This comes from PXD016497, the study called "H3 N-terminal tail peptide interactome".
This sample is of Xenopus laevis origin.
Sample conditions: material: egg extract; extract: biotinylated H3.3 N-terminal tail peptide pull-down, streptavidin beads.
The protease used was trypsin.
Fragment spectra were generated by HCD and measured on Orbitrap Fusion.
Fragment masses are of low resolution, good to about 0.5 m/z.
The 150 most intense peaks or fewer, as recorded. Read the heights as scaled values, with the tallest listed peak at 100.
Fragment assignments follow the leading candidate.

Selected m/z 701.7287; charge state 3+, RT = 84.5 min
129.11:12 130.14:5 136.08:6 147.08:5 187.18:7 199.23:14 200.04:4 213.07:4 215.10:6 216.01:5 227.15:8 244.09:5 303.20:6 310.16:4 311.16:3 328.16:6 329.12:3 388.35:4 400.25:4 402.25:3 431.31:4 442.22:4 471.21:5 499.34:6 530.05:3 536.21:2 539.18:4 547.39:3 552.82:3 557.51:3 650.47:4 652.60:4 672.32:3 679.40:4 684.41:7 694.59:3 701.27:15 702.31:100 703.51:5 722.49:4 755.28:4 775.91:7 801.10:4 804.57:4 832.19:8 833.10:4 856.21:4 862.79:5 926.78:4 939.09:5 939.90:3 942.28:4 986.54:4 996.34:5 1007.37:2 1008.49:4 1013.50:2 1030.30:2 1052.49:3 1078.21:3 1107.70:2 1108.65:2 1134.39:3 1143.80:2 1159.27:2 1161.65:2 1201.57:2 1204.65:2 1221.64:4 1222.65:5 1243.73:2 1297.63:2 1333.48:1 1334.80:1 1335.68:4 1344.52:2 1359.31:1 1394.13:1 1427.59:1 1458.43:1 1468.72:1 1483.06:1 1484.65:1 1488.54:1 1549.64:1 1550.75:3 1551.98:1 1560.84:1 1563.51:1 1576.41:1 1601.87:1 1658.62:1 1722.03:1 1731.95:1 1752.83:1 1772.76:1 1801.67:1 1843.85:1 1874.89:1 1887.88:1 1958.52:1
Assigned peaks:
* 147.08 = y1 +K
* 388.35 = y3 +KL
* 650.47 = y5 +FD
* 1007.37 = y8 +NNE
* 1221.64 = y10 +DV
* 1334.80 = y11 +I
* 1549.64 = y13 +SQ
* 832.19 = y14++ +I
* 939.09 = y16++ +TL
* 227.15 = b2 +IL
* 328.16 = b3 +T
* 499.34 = b9++
* 801.10 = b14++
* 1843.85 = b16 +DK
* 129.11 = y1-H2O
* 310.16 = b3-H2O
* 536.21 = b5-H2O
* 199.23 = a2
Best hit: ILTLISQIDVNNEFDKLK (99%)
Mods: none; Chemical formula: C95H159N23O30; Monoisotopic mass: 2102.1623 Da; Precursor error: +0.9 ppm; Cleavages seen: 13 of 17; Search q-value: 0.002; Neutral mass: 2102.164 Da; Order not fixed by the main ion series: S6-Q7, N11-E13